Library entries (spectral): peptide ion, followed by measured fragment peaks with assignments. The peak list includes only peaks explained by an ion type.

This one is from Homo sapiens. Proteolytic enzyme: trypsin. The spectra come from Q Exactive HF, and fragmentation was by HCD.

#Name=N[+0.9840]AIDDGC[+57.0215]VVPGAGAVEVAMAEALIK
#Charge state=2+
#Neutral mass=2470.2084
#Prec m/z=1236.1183
• m/z=1526.828 abundance=100 label=y16
• m/z=846.331 abundance=15 label=b8
• m/z=1626.890 abundance=15 label=y17 isotope
• m/z=1625.896 abundance=13 label=y17
• m/z=945.397 abundance=11 label=b9
• m/z=747.262 abundance=9 label=b7
• m/z=530.211 abundance=9 label=b5
• m/z=569.222 abundance=7 label=b6-H2O
• m/z=846.476 abundance=7 label=y8
• m/z=444.319 abundance=7 label=y4
• m/z=587.233 abundance=7 label=b6
• m/z=1301.726 abundance=7 label=y13
• m/z=432.157 abundance=7 label=int(DGC[+57.0215]V)
• m/z=818.338 abundance=6 label=a8
• m/z=415.183 abundance=6 label=b4
• m/z=448.115 abundance=6 label=int(DDGC[+57.0215])
• m/z=333.087 abundance=6 label=int(DGC[+57.0215])
• m/z=927.390 abundance=5 label=b9-H2O
• m/z=317.128 abundance=5 label=int(GC[+57.0215]V)
• m/z=1724.962 abundance=5 label=y18
• m/z=945.546 abundance=5 label=y9
• m/z=729.251 abundance=4 label=b7-H2O
• m/z=453.247 abundance=4 label=int(PGAGAV)
• m/z=917.409 abundance=4 label=a9
• m/z=300.156 abundance=4 label=b3
• m/z=354.180 abundance=4 label=int(PGAGA)
• m/z=226.119 abundance=3 label=int(PGA)
• m/z=1173.663 abundance=3 label=y11
• m/z=512.200 abundance=3 label=b5-H2O
Confidence: very high, 98%